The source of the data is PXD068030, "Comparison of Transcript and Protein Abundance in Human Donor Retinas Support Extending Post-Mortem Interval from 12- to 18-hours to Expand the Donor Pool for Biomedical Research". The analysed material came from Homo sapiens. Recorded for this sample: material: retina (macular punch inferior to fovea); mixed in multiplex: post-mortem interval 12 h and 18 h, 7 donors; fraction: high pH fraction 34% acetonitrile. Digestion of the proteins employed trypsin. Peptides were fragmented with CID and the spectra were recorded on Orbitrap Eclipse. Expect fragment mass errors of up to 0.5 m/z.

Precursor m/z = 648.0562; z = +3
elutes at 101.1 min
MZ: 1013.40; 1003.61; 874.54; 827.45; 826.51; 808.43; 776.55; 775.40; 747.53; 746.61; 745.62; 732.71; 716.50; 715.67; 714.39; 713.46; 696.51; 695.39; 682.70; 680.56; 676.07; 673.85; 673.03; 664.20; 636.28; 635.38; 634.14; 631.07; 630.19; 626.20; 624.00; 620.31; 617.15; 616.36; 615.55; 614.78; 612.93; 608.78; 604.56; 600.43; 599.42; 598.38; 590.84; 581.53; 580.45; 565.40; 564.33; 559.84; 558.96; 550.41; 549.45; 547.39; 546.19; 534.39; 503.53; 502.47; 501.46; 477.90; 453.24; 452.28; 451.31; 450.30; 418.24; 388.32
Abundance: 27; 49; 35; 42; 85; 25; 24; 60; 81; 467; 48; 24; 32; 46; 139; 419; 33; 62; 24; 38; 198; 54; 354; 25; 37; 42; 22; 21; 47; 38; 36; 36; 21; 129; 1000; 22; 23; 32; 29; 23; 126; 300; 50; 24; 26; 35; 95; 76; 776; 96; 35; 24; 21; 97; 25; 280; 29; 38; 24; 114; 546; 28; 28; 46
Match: (tmtpro)-IQSLQELLDFK(tmtpro)
Confidence: almost certain, 99%
Calculated monoisotopic mass: 1941.1432 Da
Mass error: +1.8 ppm
Bond coverage: 7 of 10
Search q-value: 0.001
Neutral mass: 1941.147 Da
Residues the ladder does not order: Q2-Q5
Fragment matches: 418.24 b1 | 451.31 y1 | 452.28 y1 M+1 | 502.47 b6²⁺ | 558.96 b7²⁺ | 598.38 y2 | 599.42 y2 M+1 | 615.55 b8²⁺ | 673.03 b9²⁺ | 695.39 y3-H2O | 696.51 y3-H2O M+1 | 713.46 y3 | 714.39 y3 M+1 | 746.61 b10²⁺ | 826.51 y4 | 827.45 y4 M+1 | 874.54 b5 | 1003.61 b6